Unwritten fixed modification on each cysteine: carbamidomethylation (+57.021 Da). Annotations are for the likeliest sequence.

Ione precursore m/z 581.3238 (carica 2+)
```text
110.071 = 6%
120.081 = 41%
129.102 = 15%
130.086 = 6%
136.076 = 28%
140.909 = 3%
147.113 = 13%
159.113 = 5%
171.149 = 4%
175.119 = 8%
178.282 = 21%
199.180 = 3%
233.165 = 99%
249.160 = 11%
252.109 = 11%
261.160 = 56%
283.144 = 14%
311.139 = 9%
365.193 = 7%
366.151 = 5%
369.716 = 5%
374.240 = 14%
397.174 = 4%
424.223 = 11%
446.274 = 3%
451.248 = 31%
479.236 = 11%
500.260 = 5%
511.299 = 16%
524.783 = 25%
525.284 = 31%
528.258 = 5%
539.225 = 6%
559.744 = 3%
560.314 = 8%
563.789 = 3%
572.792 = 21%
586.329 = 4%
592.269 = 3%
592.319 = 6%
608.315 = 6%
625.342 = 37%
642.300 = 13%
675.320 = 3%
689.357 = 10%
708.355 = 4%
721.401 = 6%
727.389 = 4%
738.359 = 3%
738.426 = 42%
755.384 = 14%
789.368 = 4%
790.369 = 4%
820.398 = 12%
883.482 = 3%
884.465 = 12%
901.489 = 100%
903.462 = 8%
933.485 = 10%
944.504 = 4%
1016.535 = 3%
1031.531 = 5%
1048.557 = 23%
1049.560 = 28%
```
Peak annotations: {"110.071": "immonium H", "120.081": "immonium F", "129.102": "y(1)-H2O", "130.086": "y(1)-NH3", "136.076": "immonium Y", "147.113": "y(1)", "233.165": "a(2)", "252.109": "internal-NH", "261.160": "b(2)", "283.144": "internal-FY-CO", "311.139": "internal-FY", "365.193": "internal-INH", "366.151": "internal-NHN", "369.716": "y(6)++", "374.240": "y(3)", "424.223": "b(3)", "451.248": "y(7)++", "479.236": "internal-INHN", "511.299": "y(4)", "524.783": "y(8)++", "525.284": "y(8)++ isotope", "528.258": "internal-YINH", "608.315": "y(5)-NH3", "625.342": "y(5)", "721.401": "y(6)-NH3", "738.426": "y(6)", "884.465": "y(7)-NH3", "901.489": "y(7)", "1031.531": "y(8)-NH3", "1048.557": "y(8)", "1049.560": "y(8) isotope"}
Potential peptides: {"IFYINHNIK": "99%"}
Formula: C56H84N14O13 | Error: -1.0 ppm | Backbone bonds with an ion: 7 of 8 | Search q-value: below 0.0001 | Protein match: E3 ubiquitin-protein ligase NEDD4 (NEDD4, P46934) | Residues: 908-916 | Measured neutral mass: 1160.633 Da | Order not shown by the fragments: N7-I8

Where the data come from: The material is from Homo sapiens. Conditions of this sample: strain: U2OS; material: cells; genotype: overexpression of TMEM55B-GFP; extract: GFP immunoprecipitation, gel bands. Digestion enzyme: trypsin. Fragmentation by HCD; spectra measured on Orbitrap Fusion Lumos.